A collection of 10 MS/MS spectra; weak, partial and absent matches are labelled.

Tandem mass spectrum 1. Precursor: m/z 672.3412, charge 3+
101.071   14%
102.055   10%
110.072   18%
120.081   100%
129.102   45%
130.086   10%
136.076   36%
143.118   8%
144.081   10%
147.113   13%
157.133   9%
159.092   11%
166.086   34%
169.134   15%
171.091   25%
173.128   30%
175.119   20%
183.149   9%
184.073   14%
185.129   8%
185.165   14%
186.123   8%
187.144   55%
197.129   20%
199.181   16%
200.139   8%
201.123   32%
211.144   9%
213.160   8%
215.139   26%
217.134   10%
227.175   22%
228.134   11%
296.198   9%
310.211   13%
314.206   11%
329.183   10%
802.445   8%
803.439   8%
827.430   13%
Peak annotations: y1 = 175.119, y3-H2O^2+ = 186.123, immonium Q = 101.071, immonium E = 102.055, immonium F = 120.081
Putative peptide: GFFESIALSSGSSLQDTLR 0.60

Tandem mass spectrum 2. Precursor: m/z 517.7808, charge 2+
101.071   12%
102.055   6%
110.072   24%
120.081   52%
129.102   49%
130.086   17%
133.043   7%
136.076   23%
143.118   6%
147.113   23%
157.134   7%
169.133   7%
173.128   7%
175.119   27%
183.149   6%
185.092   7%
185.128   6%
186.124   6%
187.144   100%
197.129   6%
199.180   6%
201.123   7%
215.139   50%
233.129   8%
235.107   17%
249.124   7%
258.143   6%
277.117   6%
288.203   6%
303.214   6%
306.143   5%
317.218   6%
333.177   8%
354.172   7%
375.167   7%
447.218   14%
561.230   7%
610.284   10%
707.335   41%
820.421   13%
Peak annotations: y1 = 147.113, y3 = 333.177, y4 = 447.218, y5 = 610.284, y6 = 707.335, y6^2+ = 354.172, y7 = 820.421, b2 = 215.139, y1-H2O = 129.102, y1-NH3 = 130.086, y2-H2O = 258.143, b2-H2O = 197.129, a2 = 187.144, int(PYN) = 375.167, int(PYNGE) = 561.230, immonium E = 102.055, immonium Y = 136.076
Putative peptide: TLLPYNGEK 0.99
Monoisotopic mass: 1033.5444 Da; Cleavages seen: 6 of 8

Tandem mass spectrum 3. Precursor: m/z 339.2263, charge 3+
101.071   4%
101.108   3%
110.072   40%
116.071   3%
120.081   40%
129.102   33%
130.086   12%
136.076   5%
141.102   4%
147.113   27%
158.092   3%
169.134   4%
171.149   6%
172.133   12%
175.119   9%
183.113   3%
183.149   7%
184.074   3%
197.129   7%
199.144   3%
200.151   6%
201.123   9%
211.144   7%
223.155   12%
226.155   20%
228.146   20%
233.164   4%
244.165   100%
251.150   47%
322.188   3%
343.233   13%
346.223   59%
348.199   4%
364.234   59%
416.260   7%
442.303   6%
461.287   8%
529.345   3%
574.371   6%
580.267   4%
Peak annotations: y1 = 147.113, y2 = 244.165, y3 = 343.233, y4 = 442.303, b2 = 251.150, b3 = 364.234, b4 = 461.287, b5 = 574.371, y1-H2O = 129.102, y1-NH3 = 130.086, y2-H2O = 226.155, b3-H2O = 346.223, a2 = 223.155, int(VP-CO) = 169.134, int(VV-CO) = 171.149, int(LP-CO) = 183.149, int(VP) = 197.129, int(VV) = 199.144, int(LP) = 211.144, immonium K = 101.108, immonium H = 110.072
Putative peptide: HLLPLVVPK 0.99
Monoisotopic mass: 1014.6590 Da; Cleavages seen: 7 of 8

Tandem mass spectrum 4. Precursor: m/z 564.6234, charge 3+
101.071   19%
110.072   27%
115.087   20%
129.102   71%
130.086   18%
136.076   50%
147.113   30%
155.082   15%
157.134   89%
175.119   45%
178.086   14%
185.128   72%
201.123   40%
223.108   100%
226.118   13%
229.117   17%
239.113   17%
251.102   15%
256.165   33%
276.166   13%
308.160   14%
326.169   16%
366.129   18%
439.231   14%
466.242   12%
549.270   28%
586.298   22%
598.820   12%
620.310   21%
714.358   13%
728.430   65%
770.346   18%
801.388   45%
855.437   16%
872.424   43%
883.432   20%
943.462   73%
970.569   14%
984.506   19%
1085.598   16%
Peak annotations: y1 = 175.119, y2 = 276.166, y6 = 728.430, y9 = 970.569, y10 = 1085.598, b2 = 251.102, b3 = 366.129, y11-NH3^2+ = 598.820, a2 = 223.108, immonium Q = 101.071, immonium Y = 136.076
Putative peptide: SYDLQDGGKPELITR 0.99
Monoisotopic mass: 1690.8526 Da; Cleavages seen: 7 of 14

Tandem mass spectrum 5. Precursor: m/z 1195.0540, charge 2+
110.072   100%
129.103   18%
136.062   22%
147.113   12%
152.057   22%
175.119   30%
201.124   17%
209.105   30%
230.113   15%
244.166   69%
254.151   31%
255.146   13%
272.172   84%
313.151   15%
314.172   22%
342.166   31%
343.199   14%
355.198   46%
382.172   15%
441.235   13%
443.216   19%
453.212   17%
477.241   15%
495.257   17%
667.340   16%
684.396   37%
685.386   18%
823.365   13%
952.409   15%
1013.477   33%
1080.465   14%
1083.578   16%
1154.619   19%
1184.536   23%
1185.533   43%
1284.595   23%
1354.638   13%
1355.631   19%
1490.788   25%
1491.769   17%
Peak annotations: y1 = 147.113, y2 = 244.166, y6 = 684.396, b2 = 201.124, b4 = 343.199, y1-H2O = 129.103, y3-H2O = 355.198, y11-H3PO4 = 1083.578, y12-H3PO4 = 1154.619, b3-H2O = 254.151, int(SAA) = 230.113, int(PTLE) = 441.235
Putative peptide: LSAASTAT[Phospho]PSAVASATAS[Phospho]PTLEPK 0.55 / LSAASTATPS[Phospho]AVASATAS[Phospho]PTLEPK 0.10 / LSAASTAT[Phospho]PSAVASAT[Phospho]ASPTLEPK 0.05 / LSAAS[Phospho]TATPSAVASATAS[Phospho]PTLEPK 0.05

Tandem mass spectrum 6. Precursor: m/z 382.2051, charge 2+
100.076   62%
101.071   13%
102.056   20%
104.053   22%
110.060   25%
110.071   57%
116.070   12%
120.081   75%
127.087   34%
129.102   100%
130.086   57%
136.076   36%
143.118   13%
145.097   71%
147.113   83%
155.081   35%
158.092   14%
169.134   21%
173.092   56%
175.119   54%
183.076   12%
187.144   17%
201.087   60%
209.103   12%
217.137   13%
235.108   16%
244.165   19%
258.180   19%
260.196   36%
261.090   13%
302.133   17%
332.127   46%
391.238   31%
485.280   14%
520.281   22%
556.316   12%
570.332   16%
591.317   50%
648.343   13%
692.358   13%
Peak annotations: y1 = 147.113, y2 = 260.196, y3 = 391.238, y4 = 520.281, y5 = 591.317, y6 = 692.358, b2 = 173.092, y1-H2O = 129.102, y1-NH3 = 130.086, b2-H2O = 155.081, a2 = 145.097, int(TAE) = 302.133, int(AEM) = 332.127, immonium E = 102.056, immonium M = 104.053
Putative peptide: ATAEMIK 0.99
Monoisotopic mass: 762.3946 Da; Cleavages seen: 6 of 6

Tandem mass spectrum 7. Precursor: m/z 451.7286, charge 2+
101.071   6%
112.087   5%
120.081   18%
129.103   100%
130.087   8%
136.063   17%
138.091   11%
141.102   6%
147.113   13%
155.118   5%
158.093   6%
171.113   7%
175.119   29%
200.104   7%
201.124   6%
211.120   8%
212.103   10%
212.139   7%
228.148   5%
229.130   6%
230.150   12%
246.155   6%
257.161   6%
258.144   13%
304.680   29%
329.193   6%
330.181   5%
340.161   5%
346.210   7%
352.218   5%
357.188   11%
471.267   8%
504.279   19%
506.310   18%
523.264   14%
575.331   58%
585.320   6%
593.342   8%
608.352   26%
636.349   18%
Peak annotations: y1 = 175.119, y2 = 246.155, y4 = 506.310, b2 = 230.150, y1-NH3 = 158.093, y2-NH3 = 229.130, y5-H3PO4 = 575.331, y6-H3PO4^2+ = 352.218, b2-H2O = 212.139, immonium R-NH3 = 112.087, immonium F = 120.081
Putative peptide: TKS[Phospho]FLAR 0.95
Monoisotopic mass: 901.4423 Da; Cleavages seen: 4 of 6

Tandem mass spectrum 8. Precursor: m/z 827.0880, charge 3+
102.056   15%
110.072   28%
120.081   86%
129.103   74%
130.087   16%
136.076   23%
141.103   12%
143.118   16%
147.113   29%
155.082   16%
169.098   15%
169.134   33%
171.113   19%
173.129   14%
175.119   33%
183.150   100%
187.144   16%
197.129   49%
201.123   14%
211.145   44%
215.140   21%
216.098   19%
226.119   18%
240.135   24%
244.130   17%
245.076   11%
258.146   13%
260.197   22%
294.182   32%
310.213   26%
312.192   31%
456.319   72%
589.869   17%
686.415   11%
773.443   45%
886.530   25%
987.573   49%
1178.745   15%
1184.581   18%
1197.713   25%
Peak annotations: y1 = 147.113, y2 = 260.197, y4 = 456.319, y6 = 686.415, y7 = 773.443, y8 = 886.530, y9 = 987.573, y11 = 1197.713, b2 = 244.130, y1-H2O = 129.103, y1-NH3 = 130.087, b2-H2O = 226.119, b11-H3PO4 = 1184.581, int(PIT-H2O) = 294.182, int(PVI) = 310.213, int(PIT) = 312.192, immonium E = 102.056
Putative peptide: KDS[Phospho]GKELSDELPITLSTEPVIK 0.50 / KDSGKELS[Phospho]DELPITLSTEPVIK 0.40

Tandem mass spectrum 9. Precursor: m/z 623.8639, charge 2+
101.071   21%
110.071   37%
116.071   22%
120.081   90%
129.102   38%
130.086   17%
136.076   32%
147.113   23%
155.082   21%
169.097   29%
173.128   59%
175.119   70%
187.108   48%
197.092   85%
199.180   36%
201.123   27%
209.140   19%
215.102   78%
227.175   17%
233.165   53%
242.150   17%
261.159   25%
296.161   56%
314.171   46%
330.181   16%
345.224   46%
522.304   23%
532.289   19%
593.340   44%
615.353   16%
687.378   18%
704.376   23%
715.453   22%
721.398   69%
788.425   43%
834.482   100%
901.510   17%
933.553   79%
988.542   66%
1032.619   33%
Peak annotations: y1 = 175.119, y6 = 715.453, b4 = 532.289, precursor-NH3^2+ = 615.353, immonium F = 120.081
Putative peptide: RIFDSILNLR 0.60

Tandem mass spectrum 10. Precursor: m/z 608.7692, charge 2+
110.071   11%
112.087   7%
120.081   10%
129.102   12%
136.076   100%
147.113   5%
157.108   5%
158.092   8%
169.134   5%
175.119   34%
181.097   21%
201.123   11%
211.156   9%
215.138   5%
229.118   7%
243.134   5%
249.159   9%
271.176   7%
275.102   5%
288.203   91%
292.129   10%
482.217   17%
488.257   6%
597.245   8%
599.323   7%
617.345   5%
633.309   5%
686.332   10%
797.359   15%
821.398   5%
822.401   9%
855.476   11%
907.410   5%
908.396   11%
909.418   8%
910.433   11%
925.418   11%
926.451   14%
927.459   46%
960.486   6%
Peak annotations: y1 = 175.119, y3 = 482.217, y4 = 597.245, y6 = 797.359, y7 = 925.418, b2 = 292.129, y1-H2O = 157.108, y1-NH3 = 158.092, y7-H2O = 907.410, y7-NH3 = 908.396, b2-NH3 = 275.102, immonium R-NH3 = 112.087, immonium F = 120.081, immonium Y = 136.076
Putative peptide: YQQSLDC[Carbamidomethyl]FR 0.90
Monoisotopic mass: 1215.5343 Da; Cleavages seen: 5 of 8

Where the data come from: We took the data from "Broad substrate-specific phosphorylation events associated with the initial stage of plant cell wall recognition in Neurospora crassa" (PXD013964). The analysed material came from Neurospora crassa. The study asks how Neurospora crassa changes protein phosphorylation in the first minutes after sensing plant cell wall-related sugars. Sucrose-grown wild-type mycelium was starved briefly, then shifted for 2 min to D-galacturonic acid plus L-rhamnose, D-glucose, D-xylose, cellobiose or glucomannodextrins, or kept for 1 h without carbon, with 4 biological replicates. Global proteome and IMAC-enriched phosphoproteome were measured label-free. The peptides result from digestion with trypsin. The instrument was Q Exactive.